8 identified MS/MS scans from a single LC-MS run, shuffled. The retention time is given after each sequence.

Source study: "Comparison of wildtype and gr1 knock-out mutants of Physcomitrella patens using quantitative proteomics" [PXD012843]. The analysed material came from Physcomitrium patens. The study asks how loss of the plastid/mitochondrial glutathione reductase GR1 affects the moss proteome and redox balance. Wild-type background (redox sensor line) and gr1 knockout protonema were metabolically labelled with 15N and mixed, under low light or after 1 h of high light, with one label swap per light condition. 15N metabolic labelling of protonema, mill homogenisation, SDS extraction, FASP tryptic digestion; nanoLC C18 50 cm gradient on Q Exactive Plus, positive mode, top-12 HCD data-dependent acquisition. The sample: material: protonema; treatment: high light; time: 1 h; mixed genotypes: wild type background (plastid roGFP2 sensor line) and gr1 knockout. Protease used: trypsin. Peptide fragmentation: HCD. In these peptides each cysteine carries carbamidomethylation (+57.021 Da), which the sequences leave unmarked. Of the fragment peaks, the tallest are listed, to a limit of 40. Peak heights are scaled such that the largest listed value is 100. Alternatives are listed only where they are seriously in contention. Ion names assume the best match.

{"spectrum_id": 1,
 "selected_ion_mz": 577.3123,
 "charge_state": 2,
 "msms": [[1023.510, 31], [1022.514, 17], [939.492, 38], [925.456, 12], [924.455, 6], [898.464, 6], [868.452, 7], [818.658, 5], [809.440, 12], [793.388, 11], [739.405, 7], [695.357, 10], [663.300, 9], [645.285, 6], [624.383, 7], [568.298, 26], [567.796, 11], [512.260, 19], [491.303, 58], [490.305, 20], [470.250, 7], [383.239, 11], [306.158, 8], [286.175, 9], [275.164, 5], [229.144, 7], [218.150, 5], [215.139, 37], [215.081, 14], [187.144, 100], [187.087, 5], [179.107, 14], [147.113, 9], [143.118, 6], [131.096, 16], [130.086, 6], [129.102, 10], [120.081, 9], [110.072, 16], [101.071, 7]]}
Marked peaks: 187.14 (a2) | 939.49 (y8) | 215.14 (b2) | 110.07 (immonium H) | 383.24 (y3) | 129.10 (y1-H2O) | 147.11 (y1) | 286.18 (b3) | 470.25 (y8^2+) | 624.38 (y5) | 739.41 (y6) | 101.07 (immonium Q) | 868.45 (y7) | 130.09 (y1-NH3)
Match: TLAEDLQHVK
Confidence in the match: firm, 99%
Elution time: 79.8 minutes

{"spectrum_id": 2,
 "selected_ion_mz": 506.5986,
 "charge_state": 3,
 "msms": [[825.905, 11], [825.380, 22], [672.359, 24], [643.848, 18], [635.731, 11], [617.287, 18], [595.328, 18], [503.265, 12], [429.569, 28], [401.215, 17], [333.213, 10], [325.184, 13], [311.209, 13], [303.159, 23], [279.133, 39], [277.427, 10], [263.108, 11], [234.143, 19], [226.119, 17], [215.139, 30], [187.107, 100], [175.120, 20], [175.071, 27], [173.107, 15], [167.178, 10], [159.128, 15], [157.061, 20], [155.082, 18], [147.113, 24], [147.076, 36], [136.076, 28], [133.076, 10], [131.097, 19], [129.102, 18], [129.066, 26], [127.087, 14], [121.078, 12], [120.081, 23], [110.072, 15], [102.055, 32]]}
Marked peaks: 147.08 (a2) | 429.57 (y12^3+) | 175.07 (b2) | 147.11 (y1) | 672.36 (y13^2+) | 825.38 (b9-H2O) | 157.06 (b2-H2O) | 234.14 (y2) | 643.85 (y12^2+) | 129.10 (y1-H2O) | 595.33 (y11^2+) | 226.12 (internal-GPA) | 503.27 (y9^2+) | 333.21 (y3)
Match: SSGPAINTDDKVVSK
Confidence in the match: firm, 99%
Elution time: 58.5 minutes

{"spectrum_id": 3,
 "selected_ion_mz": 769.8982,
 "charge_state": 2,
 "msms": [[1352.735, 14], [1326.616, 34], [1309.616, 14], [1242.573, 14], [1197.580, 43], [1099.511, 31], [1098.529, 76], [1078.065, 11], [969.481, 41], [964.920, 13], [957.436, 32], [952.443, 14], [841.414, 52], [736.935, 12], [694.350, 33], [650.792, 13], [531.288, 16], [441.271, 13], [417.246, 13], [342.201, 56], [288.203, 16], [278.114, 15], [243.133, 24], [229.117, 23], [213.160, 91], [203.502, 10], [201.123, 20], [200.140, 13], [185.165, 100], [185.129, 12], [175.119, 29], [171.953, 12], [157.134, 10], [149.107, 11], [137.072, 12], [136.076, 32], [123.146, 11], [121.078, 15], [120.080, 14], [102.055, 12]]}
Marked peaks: 185.17 (a2) | 213.16 (b2) | 1098.53 (y8) | 342.20 (b3) | 841.41 (y6) | 1197.58 (y9) | 969.48 (y7) | 1326.62 (y10) | 694.35 (y5) | 136.08 (immonium Y) | 175.12 (y1) | 243.13 (internal-LE) | 229.12 (internal-EV) | 201.12 (internal-EV-CO) | 288.20 (y2) | 531.29 (y4) | 278.11 (internal-YN) | 1309.62 (y10-NH3) | 120.08 (immonium F) | 952.44 (y7-NH3) | 417.25 (y3) | 441.27 (b4) | 102.06 (immonium E)
Match: VLEVEQFYNEIR
Confidence in the match: firm, 99%
Elution time: 154.7 minutes

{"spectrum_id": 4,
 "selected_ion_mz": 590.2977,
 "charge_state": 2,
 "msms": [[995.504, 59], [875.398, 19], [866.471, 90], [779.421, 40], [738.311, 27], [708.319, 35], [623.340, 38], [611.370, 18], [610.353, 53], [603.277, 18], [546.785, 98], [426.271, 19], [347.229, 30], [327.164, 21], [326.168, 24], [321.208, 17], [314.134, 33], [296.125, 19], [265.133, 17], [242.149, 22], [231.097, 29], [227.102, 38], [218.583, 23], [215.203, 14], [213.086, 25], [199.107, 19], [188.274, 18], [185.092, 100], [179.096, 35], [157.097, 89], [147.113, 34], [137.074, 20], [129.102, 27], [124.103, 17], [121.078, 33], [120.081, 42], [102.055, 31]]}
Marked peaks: 185.09 (b2) | 546.79 (y10^2+) | 866.47 (y8) | 157.10 (a2) | 995.50 (y9) | 120.08 (immonium F) | 779.42 (y7) | 227.10 (internal-PE) | 623.34 (y5) | 147.11 (y1) | 314.13 (b3) | 102.06 (immonium E) | 347.23 (y3) | 129.10 (y1-H2O) | 199.11 (internal-PE-CO) | 296.13 (b3-H2O)
Match: SPESGVEFTVK
Confidence in the match: firm, 99%
Elution time: 93.2 minutes

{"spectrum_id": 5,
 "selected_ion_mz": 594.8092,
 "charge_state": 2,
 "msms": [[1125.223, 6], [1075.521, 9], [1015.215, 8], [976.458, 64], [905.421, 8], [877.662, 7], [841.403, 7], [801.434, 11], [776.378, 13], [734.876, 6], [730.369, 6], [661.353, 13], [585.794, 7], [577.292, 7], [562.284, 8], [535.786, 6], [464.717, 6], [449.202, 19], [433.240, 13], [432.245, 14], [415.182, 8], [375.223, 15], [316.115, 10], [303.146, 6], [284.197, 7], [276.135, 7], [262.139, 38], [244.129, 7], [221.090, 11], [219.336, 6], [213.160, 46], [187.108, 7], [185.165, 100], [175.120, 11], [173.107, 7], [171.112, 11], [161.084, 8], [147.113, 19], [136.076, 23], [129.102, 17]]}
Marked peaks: 185.17 (a2) | 976.46 (y10) | 213.16 (b2) | 147.11 (y1) | 129.10 (y1-H2O) | 661.35 (y7) | 776.38 (y8) | 433.24 (y5) | 171.11 (internal-VA) | 316.12 (internal-AED) | 1075.52 (y11) | 562.28 (y6) | 415.18 (internal-VAED) | 905.42 (y9) | 187.11 (y2-NH3) | 284.20 (b3)
Match: IVAEDVEASAGK
Confidence in the match: firm, 99%
Elution time: 72.5 minutes

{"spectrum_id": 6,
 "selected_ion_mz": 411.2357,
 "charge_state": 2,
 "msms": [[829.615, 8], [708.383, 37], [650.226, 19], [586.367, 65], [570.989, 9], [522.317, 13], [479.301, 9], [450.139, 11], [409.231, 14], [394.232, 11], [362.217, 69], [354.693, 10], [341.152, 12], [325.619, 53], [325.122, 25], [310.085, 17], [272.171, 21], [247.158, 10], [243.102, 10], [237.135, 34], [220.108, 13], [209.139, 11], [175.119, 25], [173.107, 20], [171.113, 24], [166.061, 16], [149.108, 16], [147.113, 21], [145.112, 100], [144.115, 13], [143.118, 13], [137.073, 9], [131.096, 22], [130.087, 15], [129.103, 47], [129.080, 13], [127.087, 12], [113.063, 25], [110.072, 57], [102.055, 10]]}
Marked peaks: 110.07 (immonium H) | 708.38 (y6) | 175.12 (y1) | 171.11 (b2) | 272.17 (y2) | 409.23 (y3) | 522.32 (y4) | 143.12 (a2) | 102.06 (immonium E) | 354.69 (y6^2+)
Match: LGELHPR
Confidence in the match: firm, 99%
Elution time: 35.9 minutes

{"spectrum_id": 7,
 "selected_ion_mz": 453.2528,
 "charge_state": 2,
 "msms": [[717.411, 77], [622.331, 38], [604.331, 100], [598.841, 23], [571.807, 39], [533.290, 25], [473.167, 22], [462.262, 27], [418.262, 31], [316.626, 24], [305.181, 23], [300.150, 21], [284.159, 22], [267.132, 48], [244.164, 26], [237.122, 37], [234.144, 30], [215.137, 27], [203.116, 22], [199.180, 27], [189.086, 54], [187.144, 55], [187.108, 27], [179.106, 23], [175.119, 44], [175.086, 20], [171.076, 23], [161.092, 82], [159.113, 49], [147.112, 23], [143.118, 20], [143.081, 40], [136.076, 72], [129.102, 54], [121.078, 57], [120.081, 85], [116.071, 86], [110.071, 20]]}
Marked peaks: 604.33 (y6) | 161.09 (a2) | 717.41 (y7) | 129.10 (y1-H2O) | 189.09 (b2) | 418.26 (y4) | 234.14 (y2) | 533.29 (y5) | 305.18 (y3) | 171.08 (b2-H2O) | 147.11 (y1) | 284.16 (b3-H2O)
Match: STLADLASK
Confidence in the match: firm, 99%
Elution time: 81.4 minutes

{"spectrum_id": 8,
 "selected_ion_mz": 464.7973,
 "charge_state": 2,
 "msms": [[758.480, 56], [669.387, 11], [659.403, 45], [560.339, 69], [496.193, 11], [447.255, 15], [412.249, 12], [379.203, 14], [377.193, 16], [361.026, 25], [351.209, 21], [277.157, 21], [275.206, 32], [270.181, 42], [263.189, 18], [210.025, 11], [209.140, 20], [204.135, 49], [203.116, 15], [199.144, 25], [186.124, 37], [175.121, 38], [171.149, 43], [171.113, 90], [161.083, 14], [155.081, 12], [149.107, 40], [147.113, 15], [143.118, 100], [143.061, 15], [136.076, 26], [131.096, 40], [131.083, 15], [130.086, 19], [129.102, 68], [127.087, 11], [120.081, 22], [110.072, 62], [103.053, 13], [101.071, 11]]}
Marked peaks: 143.12 (a2) | 171.11 (b2) | 560.34 (y5) | 129.10 (y1-H2O) | 758.48 (y7) | 659.40 (y6) | 270.18 (b3) | 275.21 (y2) | 130.09 (y1-NH3) | 147.11 (y1) | 447.26 (y4)
Match: AVVVIGDKK
Confidence in the match: firm, 99%
Elution time: 42.1 minutes